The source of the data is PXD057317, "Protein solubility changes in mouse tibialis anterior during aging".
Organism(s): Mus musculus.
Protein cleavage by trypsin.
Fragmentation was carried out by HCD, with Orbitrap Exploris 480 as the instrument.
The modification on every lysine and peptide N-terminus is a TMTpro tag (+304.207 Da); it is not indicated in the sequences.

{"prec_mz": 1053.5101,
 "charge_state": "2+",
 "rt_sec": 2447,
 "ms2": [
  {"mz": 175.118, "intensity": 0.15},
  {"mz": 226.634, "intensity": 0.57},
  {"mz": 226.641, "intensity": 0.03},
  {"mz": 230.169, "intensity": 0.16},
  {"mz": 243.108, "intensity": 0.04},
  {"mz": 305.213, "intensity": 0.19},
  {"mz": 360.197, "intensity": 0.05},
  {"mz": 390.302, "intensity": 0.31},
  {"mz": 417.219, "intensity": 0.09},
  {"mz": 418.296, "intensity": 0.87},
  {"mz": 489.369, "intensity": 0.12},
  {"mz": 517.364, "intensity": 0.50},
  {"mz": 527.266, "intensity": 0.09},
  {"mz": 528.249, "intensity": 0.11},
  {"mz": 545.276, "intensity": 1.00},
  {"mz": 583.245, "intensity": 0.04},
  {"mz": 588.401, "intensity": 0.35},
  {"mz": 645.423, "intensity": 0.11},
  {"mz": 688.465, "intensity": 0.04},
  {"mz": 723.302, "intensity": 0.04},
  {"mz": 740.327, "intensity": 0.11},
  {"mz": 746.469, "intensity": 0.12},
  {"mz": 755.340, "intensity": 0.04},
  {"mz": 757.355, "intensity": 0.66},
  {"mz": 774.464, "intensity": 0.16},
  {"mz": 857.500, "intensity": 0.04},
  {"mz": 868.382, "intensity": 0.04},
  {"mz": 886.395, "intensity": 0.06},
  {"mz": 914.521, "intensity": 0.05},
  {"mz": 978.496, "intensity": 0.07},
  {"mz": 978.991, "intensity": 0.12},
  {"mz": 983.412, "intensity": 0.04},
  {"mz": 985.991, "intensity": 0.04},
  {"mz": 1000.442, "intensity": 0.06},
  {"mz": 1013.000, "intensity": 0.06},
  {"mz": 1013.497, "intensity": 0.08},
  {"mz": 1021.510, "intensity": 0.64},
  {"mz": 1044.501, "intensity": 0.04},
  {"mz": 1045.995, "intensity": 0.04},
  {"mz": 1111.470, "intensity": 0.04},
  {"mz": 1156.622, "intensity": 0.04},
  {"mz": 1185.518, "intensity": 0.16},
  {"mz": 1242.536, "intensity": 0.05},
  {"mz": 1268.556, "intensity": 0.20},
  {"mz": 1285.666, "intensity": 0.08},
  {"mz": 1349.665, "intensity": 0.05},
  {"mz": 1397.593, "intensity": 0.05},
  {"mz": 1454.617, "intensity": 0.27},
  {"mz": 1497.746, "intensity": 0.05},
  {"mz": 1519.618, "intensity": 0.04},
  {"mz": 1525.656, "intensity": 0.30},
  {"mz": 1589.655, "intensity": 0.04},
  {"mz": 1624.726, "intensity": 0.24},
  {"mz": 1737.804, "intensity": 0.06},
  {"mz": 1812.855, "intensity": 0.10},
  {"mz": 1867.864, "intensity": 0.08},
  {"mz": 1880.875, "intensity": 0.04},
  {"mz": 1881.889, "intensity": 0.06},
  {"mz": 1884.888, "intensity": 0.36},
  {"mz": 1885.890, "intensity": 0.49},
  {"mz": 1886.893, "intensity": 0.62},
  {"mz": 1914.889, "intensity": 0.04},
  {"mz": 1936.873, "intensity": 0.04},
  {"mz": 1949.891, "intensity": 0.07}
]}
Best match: LVAGEM[Oxidation]GQNEPDQGGQR [99%]
Modifications: oxidation on M6; Molecular formula: C79[13C]7H141N25[15N]2O32S; Mass error: -3.6 ppm; Intensity explained: 69%; Bonds covered: 13 of 16; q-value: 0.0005; From protein: 3-hydroxyacyl-CoA dehydrogenase type-2 (Hsd17b10, O08756); Location: 131-147; Neutral mass: 2105.006 Da
Peak annotations: y1 +R (175.12), y3 +GQ (360.20), y4 +G (417.22), y5 +Q (545.28), y7 +PD (757.36), y8 +E (886.40), y9 +N (1000.44), y11 +GQ (1185.52), y15 (1589.66), b1 +L (418.30), b2 +V (517.36), b3 +A (588.40), b4 +G (645.42), b5 +E (774.46), b10 (1349.67), y5-NH3 (528.25), y7-NH3 (740.33), y8-H2O (868.38), y9-NH3 (983.41), y10-NH3 (1111.47), y12-CH4SO (1268.56), y13-CH4SO (1397.59), y14-CH4SO (1454.62), y15-CH4SO (1525.66), y16-CH4SO (1624.73), b6-CH4SO (857.50), b7-CH4SO (914.52), b9-CH4SO (1156.62), b10-CH4SO (1285.67), b12-CH4SO (1497.75), b16-NH3 (1914.89), a1 (390.30), a2 (489.37), a5 (746.47), prec-CH4SO 2+ (1021.51), prec-H2O 2+ (1044.50), QN internal (243.11), PDQGGQ internal (583.25), whole tag (305.21)